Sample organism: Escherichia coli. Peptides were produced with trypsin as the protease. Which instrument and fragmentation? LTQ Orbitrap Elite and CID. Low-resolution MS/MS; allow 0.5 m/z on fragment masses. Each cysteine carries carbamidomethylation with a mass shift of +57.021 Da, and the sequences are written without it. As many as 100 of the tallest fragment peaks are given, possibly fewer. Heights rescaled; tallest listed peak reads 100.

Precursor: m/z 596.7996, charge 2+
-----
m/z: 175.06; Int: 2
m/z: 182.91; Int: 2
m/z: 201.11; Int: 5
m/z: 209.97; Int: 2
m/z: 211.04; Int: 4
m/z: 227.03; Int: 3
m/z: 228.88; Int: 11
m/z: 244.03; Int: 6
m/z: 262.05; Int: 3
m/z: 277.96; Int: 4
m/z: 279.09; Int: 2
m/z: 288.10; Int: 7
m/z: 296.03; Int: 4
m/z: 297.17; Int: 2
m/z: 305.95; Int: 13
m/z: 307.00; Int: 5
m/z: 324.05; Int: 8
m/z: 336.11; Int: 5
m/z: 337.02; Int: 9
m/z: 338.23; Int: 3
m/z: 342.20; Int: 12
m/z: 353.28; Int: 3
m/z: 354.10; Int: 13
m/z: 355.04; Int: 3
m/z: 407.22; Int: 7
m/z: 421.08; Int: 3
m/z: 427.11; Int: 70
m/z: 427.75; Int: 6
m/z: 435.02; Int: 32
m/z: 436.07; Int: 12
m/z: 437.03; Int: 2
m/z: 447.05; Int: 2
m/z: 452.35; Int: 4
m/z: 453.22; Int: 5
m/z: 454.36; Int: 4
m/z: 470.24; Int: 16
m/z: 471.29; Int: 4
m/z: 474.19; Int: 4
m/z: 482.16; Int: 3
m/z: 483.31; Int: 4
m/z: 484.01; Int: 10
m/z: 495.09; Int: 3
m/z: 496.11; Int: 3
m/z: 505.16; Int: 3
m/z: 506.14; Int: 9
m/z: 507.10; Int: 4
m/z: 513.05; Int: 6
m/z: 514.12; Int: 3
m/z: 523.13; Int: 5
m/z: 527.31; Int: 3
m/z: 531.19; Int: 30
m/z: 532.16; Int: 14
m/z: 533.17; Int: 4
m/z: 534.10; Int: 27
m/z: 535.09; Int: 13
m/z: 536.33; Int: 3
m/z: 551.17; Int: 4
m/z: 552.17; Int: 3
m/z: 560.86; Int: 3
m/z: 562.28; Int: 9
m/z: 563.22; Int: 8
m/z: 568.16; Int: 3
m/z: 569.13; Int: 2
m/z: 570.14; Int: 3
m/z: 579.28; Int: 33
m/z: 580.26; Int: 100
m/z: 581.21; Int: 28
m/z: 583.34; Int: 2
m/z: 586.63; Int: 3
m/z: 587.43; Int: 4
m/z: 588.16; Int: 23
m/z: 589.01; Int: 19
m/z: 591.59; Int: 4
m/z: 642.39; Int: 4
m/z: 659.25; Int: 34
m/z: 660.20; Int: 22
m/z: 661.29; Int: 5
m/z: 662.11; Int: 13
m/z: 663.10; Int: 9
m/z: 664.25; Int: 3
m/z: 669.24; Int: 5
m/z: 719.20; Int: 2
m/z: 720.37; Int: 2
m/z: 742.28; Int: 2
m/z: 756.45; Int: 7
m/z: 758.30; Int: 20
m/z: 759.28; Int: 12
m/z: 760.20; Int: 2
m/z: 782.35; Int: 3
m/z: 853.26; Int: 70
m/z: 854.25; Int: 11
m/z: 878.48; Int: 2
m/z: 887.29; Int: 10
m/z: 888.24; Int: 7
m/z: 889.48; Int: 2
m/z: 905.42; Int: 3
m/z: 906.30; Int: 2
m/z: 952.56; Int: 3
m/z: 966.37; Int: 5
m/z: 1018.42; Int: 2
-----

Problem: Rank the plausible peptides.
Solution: (pyro)-QGHEVQGWLR
ID confidence: 0.99
Alternatives: nothing close

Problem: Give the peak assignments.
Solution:
* 175.06 = y1
* 277.96 = a3
* 288.10 = y2
* 305.95 = b3
* 435.02 = b4
* 436.07 = b4 13C
* 474.19 = y3
* 506.14 = a5
* 531.19 = y4
* 532.16 = y4 13C
* 534.10 = b5
* 535.09 = b5 13C
* 659.25 = y5
* 662.11 = b6
* 719.20 = b7
* 758.30 = y6
* 759.28 = y6 13C
* 887.29 = y7 or b8-H2O
* 905.42 = b8
* 1018.42 = b9

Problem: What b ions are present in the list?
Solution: b3, b4, b5, b6, b7, b8 and b9.

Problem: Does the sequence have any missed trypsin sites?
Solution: No, none.